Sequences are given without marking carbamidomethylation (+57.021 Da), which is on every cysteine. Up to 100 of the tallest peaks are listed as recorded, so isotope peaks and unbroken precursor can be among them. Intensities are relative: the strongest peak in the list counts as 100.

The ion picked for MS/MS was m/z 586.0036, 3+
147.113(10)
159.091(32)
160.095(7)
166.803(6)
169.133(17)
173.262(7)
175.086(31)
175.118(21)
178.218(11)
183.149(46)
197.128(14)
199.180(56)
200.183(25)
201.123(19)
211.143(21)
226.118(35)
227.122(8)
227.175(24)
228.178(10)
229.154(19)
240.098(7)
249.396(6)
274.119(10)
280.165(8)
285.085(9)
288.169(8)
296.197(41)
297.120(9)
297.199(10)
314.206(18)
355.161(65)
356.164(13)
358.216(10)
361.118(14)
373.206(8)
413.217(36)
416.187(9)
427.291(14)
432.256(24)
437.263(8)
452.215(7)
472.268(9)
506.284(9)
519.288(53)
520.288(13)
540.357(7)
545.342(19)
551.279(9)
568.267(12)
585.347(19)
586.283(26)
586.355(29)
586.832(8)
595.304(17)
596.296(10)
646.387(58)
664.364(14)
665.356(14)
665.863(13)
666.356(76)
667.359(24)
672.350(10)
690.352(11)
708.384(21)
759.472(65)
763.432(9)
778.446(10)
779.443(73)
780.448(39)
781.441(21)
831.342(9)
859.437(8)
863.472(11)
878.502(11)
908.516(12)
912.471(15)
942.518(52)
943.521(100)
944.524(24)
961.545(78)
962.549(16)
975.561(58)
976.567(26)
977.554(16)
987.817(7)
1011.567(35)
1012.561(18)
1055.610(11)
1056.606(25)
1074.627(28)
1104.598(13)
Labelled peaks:
175.118: y1
201.123: b2
296.197: b3-H2O
297.199: b3-H2O isotope
314.206: b3
355.161: PQE internal
356.164: PQE internal isotope
427.291: b4
432.256: y4
452.215: PQEP internal
519.288: y5
520.288: y5 isotope
551.279: PQEPV internal
664.364: PQEPVL internal
665.356: y12 2+
665.863: y12 2+ isotope
666.356: y6
667.359: y6 isotope
763.432: b7-H2O
778.446: y14 2+
779.443: y7
780.448: y7 isotope
781.441: b7
878.502: b8
975.561: y9
976.567: y9 isotope
977.554: b9
1104.598: y10
Suggested sequence: LSIIPQEPVLFSGTVR
Probability: 99%
Competing matches: -
Modified residues: none; Chemical formula: C81H134N20O23; Theoretical neutral mass: 1754.9931 Da; Precursor mass error: -2.3 ppm; Cleavages seen: 11 of 15; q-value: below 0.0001; Source protein: ATP-binding cassette sub-family C member 5 (ABCC5, O15440); Position in protein: 1270-1285; Protein's organism: Homo sapiens; Measured neutral mass: 1754.989 Da

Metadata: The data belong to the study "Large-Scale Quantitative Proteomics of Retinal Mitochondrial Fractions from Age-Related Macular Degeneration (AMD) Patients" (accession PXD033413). Sample species: Homo sapiens. Sample conditions: material: retinal pigment epithelium, organelle-enriched fraction; clinical group: no AMD (Minnesota Grading System stage 1). Digestion of the proteins employed trypsin. The mass spectrometer used for acquisition was Orbitrap Fusion Lumos.